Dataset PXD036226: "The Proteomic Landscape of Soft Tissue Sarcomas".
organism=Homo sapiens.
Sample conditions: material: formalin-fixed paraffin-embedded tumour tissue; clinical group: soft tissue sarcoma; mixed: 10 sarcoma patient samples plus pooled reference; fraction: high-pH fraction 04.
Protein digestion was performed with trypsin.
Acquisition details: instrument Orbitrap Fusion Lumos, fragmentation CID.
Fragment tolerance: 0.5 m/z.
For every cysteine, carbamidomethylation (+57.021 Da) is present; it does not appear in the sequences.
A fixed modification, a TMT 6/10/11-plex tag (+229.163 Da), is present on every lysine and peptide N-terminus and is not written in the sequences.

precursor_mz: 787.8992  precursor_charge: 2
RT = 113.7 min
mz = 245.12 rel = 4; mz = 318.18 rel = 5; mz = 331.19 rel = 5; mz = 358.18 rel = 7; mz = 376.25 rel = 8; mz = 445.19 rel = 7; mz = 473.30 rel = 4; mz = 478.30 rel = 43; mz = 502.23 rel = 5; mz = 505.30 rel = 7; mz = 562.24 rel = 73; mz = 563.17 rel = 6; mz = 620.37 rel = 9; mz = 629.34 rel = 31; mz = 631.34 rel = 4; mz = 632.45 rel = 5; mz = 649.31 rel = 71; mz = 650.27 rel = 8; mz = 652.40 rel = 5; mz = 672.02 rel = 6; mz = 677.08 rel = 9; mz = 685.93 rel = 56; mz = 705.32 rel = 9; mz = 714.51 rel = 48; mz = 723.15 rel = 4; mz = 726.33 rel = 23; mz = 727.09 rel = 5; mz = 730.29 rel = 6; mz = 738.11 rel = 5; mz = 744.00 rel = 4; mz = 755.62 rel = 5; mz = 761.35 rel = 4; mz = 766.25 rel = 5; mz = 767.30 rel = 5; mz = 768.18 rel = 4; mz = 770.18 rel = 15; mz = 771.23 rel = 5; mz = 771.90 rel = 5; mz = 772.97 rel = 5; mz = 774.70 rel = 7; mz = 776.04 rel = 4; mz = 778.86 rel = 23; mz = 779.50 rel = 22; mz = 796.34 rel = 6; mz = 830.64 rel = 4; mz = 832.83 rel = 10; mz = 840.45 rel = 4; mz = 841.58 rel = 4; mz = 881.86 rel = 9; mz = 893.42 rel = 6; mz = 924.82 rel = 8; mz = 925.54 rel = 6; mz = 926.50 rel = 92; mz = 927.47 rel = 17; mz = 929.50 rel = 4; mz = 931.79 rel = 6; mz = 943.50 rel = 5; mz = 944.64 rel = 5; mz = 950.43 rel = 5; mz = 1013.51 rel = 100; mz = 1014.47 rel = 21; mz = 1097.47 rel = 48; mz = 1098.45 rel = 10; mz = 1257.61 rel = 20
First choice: TFPGFFSPM(+15.99)LGE - moderate, 75%; TFPGFFSP(+15.99)MLGE - very weak, 20%
Localization is not certain.
Precursor neutral mass: 1573.784 Da
Fragment ions, taking the likeliest candidate: y3 = 318.18, b1 = 331.19, b2 = 478.30, y5 = 562.24, y5 isotope = 563.17, y6-H2O = 631.34, b4 = 632.45, y6 = 649.31, y6 isotope = 650.27, b5-H2O = 761.35, prec-H2O++ = 778.86, y7 = 796.34, b6 = 926.50, b6 isotope = 927.47, y8 = 943.50, b7 = 1013.51, b7 isotope = 1014.47, y10 = 1097.47, y10 isotope = 1098.45, b9 = 1257.61